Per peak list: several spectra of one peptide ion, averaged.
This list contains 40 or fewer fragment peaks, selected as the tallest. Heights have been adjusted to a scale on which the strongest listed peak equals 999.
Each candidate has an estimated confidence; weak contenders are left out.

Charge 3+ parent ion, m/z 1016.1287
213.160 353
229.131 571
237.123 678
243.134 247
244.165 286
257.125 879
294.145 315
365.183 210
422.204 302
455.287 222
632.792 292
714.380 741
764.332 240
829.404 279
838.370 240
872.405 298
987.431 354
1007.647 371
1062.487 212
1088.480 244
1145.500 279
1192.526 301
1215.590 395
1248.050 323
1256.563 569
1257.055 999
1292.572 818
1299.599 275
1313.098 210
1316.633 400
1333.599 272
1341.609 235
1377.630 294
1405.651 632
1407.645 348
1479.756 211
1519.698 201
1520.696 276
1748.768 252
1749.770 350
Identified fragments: y2 +AF 237.123, y3 +G 294.145, y4 +A 365.183, y5 +G 422.204, b7 872.405, b8 +D 987.431, b9 +T 1088.480, b10 +G 1145.500, b11 +F 1292.572, b12 +I 1405.651, b13 +N 1519.698, b15 +NN(+0.98) 1748.768, b21++ 1192.526, b23++ +QL 1313.098, b24++ +G 1341.609, int(GAGA) 257.125, b13 M+1 1520.696, b15 M+1 1749.770
Putative peptide: LGWSQYHDTGFINNN(+0.98)GPTHENQLGAGAF
Match confidence: 75%
Other possibilities: LGWSQYHDTGFINNNGPTHEN(+0.98)QLGAGAF (10%); LGWSQYHDTGFINN(+0.98)NGPTHENQLGAGAF (5%)
The fragments leave the site open.
Organism: Escherichia coli

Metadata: Material from Escherichia coli was analysed. Fragmentation: HCD.